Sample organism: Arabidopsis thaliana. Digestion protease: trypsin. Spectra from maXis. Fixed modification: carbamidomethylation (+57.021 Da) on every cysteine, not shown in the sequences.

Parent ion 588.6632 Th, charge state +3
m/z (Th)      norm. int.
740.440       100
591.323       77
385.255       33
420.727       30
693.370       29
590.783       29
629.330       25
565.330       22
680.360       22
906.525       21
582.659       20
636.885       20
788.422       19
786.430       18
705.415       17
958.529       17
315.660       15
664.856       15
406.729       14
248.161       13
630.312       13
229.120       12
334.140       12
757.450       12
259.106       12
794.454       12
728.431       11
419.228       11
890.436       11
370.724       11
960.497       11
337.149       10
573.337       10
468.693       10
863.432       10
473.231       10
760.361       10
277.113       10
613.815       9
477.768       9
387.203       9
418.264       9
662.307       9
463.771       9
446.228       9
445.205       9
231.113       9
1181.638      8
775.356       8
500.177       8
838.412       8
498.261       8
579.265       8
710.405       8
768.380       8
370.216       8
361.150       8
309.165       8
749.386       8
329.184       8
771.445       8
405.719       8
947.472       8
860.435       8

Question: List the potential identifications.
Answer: EPQHRPILLDFGLTK
Confidence in the match: high, 99%

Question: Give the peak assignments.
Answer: y2 (248.161); y4 (418.264); y5 (565.330); y6 (680.360); y8 (906.525); y11^2 (636.885); y12^2 (705.415); b3-H2O (337.149); b5-H2O (630.312); b5-H2O^2 (315.660); b7-H2O^2 (420.727); b10-H2O (1181.638); b10-H2O^2 (591.323); b11-H2O^2 (664.856); b12-H2O^2 (693.370); p-H2O^3 (582.659); internal-FGLT (419.228)

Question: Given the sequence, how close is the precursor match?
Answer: Error -3.0 ppm vs. calculated m/z 588.6649.